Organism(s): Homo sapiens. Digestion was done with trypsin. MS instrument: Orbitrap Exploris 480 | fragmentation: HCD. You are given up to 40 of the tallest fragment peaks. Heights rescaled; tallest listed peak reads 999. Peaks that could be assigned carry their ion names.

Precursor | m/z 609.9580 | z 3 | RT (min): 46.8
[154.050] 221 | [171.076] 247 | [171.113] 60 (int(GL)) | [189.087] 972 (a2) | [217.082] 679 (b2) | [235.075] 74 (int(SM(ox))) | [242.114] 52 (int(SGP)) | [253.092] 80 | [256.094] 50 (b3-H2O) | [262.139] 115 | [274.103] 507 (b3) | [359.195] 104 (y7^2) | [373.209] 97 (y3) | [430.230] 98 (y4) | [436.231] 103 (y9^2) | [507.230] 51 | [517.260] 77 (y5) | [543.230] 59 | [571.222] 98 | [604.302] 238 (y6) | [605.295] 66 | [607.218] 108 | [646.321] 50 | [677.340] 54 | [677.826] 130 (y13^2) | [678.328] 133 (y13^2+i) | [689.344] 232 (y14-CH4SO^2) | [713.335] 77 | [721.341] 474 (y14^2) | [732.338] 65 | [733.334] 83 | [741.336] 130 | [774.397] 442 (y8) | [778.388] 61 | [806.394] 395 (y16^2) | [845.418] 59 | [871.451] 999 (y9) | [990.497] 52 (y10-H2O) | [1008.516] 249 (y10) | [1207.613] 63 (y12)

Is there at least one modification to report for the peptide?
Yes, it is modified: oxidation on M6.

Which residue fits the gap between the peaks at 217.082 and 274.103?
The separation is 57.021, consistent with glycine (G) at residue mass 57.021.

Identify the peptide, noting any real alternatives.
SEGLSM(ox)AQHPGLSSGPEK
Match confidence: 0.99